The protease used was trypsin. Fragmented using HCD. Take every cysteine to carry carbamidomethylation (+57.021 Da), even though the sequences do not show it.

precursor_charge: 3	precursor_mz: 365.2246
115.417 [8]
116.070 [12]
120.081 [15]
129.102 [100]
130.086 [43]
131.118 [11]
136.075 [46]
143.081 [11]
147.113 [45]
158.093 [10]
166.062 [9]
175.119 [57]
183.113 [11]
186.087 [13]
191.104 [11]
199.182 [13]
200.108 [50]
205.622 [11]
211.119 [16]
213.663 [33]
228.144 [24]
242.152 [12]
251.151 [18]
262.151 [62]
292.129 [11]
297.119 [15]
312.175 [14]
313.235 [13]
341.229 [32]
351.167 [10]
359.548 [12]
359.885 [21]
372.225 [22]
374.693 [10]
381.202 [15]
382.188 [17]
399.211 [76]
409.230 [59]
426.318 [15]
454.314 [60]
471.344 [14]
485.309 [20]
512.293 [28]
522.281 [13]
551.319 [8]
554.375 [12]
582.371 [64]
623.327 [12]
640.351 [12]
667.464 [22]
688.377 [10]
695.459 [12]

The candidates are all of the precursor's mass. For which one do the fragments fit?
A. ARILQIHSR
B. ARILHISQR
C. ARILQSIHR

The answer is A.

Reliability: 0.99
Peak assignments: y1 175.12, y2 262.15, y3 399.21, y3^2+ 200.11, y4 512.29, y5 640.35, b2 228.14, b3 341.23, b4 454.31, b5 582.37, b6 695.46, y1-NH3 158.09, y3-H2O 381.20, y3-NH3 382.19, y3-H2O^2+ 191.10, y5-NH3 623.33, b2-NH3 211.12, a3 313.24, a4 426.32, a5 554.38, a6 667.46, prec-NH3^3+ 359.55, int. IH 251.15